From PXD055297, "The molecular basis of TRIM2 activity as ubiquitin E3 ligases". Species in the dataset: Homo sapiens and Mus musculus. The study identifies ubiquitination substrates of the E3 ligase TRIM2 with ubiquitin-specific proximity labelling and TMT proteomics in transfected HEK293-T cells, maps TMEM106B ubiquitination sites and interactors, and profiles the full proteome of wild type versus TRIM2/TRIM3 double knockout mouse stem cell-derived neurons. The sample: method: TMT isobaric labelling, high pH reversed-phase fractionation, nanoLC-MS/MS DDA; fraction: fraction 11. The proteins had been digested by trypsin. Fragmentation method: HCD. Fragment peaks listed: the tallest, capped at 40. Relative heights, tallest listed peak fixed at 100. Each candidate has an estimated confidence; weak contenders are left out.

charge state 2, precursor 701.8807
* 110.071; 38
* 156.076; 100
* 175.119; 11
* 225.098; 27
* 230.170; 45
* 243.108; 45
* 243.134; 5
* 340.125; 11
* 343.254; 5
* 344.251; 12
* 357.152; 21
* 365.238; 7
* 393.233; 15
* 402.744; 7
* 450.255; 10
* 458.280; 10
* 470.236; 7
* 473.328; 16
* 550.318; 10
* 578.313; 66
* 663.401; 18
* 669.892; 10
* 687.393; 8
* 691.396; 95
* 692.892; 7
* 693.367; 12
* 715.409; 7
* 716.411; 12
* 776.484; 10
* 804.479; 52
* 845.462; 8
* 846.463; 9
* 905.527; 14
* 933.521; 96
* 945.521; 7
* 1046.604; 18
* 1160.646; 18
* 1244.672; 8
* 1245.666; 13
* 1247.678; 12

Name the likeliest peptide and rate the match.
(tmt)-YGQLIEINSH
Reliability: 0.99

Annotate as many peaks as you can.
- imm. H, 110.07
- y1, 156.08
- y2-H2O, 225.10
- tag ion, 230.17
- y2, 243.11
- internal IE, 243.13
- y3-NH3, 340.13
- y3, 357.15
- a1, 365.24
- b1, 393.23
- b2, 450.26
- y4, 470.24
- a3, 550.32
- b3, 578.31
- a4, 663.40
- b4, 691.40
- p-NH3²⁺, 693.37
- a5, 776.48
- b5, 804.48
- a6, 905.53
- b6, 933.52
- b7, 1046.60
- b8, 1160.65
- b9, 1247.68

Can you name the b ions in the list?
b1, b2, b3, b4, b5, b6, b7, b8 and b9.

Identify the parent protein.
Pachytene checkpoint protein 2 homolog (TRIP13, Q15645, Homo sapiens), residues 206 to 215 (not unique: other genes encoding it, 1).